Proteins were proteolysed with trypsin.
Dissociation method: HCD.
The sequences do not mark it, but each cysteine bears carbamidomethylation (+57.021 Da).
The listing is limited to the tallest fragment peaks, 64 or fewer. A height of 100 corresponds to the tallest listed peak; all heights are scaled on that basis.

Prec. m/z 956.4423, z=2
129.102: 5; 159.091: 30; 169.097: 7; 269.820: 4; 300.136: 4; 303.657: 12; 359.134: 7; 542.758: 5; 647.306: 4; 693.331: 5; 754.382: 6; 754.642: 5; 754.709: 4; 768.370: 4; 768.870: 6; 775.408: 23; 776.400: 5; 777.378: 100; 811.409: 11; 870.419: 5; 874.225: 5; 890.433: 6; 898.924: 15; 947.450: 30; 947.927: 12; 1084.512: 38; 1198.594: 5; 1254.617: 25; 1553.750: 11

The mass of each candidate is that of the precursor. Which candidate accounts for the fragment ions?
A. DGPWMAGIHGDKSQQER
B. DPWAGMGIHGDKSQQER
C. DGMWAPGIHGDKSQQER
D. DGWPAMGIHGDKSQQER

D, which is DGWPAMGIHGDKSQQER.

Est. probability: 99%
Assignments: 159.091 imm(W) | 169.097 internal PA | 300.136 internal PAM | 359.134 b3 | 542.758 y9++ | 647.306 y5 | 693.331 y12++ | 768.370 y14-H2O++ | 768.870 y14-NH3++ | 775.408 y6 | 777.378 y14++ | 870.419 y15++ | 890.433 y7 | 898.924 y16++ | 947.450 y8 | 947.927 prec-NH3++ | 1084.512 y9 | 1254.617 y11 | 1553.750 y14